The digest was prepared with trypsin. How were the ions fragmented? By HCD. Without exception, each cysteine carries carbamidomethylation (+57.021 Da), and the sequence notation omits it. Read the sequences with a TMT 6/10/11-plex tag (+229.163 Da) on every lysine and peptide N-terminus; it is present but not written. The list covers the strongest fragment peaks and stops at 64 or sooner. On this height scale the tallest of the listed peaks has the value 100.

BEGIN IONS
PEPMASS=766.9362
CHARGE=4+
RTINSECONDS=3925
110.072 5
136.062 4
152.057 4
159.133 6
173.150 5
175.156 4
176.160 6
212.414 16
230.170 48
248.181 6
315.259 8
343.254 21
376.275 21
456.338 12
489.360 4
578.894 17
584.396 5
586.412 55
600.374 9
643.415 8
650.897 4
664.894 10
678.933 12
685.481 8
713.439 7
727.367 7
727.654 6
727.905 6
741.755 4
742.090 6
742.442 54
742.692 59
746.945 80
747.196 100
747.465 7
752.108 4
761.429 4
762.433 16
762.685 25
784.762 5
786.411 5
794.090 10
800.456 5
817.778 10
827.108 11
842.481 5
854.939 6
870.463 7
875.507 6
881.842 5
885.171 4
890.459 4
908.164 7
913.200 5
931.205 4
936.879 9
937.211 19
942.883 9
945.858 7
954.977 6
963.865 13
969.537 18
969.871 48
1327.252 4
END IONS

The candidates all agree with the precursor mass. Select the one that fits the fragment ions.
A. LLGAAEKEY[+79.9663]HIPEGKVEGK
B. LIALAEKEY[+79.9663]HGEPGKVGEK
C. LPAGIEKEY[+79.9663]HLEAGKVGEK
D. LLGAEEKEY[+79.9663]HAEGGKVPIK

LLGAEEKEY[+79.9663]HAEGGKVPIK, labeled D. A count of matched b and y ions gives 6 for A, 5 for B, 3 for C and 25 for D.

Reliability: secure
Fragment assignments: 110.072 -> imm(H) | 230.170 -> cleaved tag | 315.259 -> a1 | 343.254 -> b1 | 376.275 -> y1 | 456.338 -> b2 | 489.360 -> y2 | 578.894 -> y7++ | 584.396 -> b4 | 586.412 -> y3 | 600.374 -> b7++ | 643.415 -> y8++ | 664.894 -> b8++ | 678.933 -> y9++ | 685.481 -> y4 | 713.439 -> b5 | 741.755 -> y13+++ | 742.090 -> y13+++ 13C | 742.442 -> precursor-H3PO4++++ | 742.692 -> precursor-H3PO4++++ 13C | 747.465 -> y10++ | 762.433 -> precursor-H2O++++ | 762.685 -> precursor-NH3++++ | 784.762 -> y14+++ | 786.411 -> b9++ | 794.090 -> b15+++ | 827.108 -> b16+++ | 842.481 -> b6 | 854.939 -> b10++ | 870.463 -> y17+++ | 890.459 -> b11++ | 908.164 -> y18+++ | 954.977 -> b12++